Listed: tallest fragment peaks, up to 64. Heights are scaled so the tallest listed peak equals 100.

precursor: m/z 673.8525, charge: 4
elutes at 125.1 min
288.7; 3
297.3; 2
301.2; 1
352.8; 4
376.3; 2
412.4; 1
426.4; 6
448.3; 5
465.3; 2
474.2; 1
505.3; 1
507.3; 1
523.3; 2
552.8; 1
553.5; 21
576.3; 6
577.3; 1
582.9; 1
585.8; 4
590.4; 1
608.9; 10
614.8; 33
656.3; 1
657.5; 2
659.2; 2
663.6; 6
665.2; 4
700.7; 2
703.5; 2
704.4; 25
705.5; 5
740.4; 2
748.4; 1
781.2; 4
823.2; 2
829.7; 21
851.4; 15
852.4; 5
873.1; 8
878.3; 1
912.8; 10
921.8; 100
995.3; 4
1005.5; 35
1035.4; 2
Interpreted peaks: 376.3 y1, 829.7 y11^2, 553.5 y11^3, 873.1 y12^2, 921.8 y13^2, 614.8 y13^3, 995.3 y14^2, 448.3 b2, 576.3 b3, 288.7 b3^2, 704.4 b4, 851.4 b5, 912.8 y13-H2O^2, 577.3 b3 13C, 705.5 b4 13C, 852.4 b5 13C
Best match: [+229.1629]-AFQQFPSPPFHWFFGHEK[+229.1629] (prob. 99%)
Molecular formula: C128[13C]8H180N28[15N]2O28
Monoisotopic mass: 2691.3792 Da
Bonds covered: 7 of 17
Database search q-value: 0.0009
Species: Mus musculus

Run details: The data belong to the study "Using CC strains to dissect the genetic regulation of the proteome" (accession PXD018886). The analysed material came from Mus musculus. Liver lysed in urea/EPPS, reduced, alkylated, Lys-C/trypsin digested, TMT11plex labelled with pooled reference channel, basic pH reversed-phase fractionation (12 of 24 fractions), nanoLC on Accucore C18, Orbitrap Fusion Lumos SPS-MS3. Experimental condition: material: liver; strain: Collaborative Cross inbred strains (mixed); mixed: 10 Collaborative Cross mice of both sexes plus pooled reference channel. Proteins were proteolysed with trypsin. Data were collected with CID fragmentation on Orbitrap Fusion Lumos. Fragment masses are of low resolution, good to about 0.5 m/z.